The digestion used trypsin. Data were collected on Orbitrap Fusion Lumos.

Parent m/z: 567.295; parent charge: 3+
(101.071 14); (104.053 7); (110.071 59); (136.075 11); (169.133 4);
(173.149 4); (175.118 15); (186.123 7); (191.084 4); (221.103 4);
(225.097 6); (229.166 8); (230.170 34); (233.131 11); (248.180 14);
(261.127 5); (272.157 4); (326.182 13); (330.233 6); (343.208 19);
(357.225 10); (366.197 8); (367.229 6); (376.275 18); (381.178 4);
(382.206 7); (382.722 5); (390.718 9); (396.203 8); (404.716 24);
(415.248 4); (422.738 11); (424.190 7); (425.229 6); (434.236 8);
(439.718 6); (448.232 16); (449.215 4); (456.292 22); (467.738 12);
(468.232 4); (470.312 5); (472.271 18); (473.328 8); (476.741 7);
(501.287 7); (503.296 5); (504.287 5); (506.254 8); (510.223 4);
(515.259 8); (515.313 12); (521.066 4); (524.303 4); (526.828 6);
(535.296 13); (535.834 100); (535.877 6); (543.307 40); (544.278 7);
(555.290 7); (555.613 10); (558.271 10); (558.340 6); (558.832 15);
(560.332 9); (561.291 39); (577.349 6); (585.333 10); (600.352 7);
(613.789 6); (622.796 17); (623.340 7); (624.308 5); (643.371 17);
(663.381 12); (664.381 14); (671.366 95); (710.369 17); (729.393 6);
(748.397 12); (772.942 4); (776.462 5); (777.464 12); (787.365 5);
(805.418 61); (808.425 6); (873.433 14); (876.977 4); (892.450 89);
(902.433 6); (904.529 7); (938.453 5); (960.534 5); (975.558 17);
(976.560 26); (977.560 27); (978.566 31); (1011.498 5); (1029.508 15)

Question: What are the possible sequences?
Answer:
#1 [TMT6plex]-GQGAQHSGYEIPAR - 0.99

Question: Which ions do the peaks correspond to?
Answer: 175.12 y1 | 343.21 y3 | 456.29 y4 | 585.33 y5 | 748.40 y6 | 805.42 y7 | 892.45 y8 | 1029.51 y9 | 515.26 y9^2+ | 415.25 b2 | 472.27 b3 | 543.31 b4 | 671.37 b5 | 808.43 b6 | 404.72 b6^2+ | 448.23 b7^2+ | 476.74 b8^2+ | 558.27 b9^2+ | 622.80 b10^2+ | 326.18 y3-NH3 | 1011.50 y9-H2O | 506.25 y9-H2O^2+ | 396.20 b6-NH3^2+ | 439.72 b7-NH3^2+ | 467.74 b8-H2O^2+ | 468.23 b8-NH3^2+ | 613.79 b10-H2O^2+ | 515.31 a4 | 643.37 a5 | 561.29 precursor-H2O^3+ | 225.10 internal HS | 424.19 internal AQHS | 101.07 immonium Q | 110.07 immonium H | 136.08 immonium Y | 230.17 intact tag

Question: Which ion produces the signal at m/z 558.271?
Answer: m/z 558.271 is assigned as b9^2+, that is, the first 9 residues (GQGAQHSGY), charge 2+.

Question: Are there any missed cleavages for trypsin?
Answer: There are none.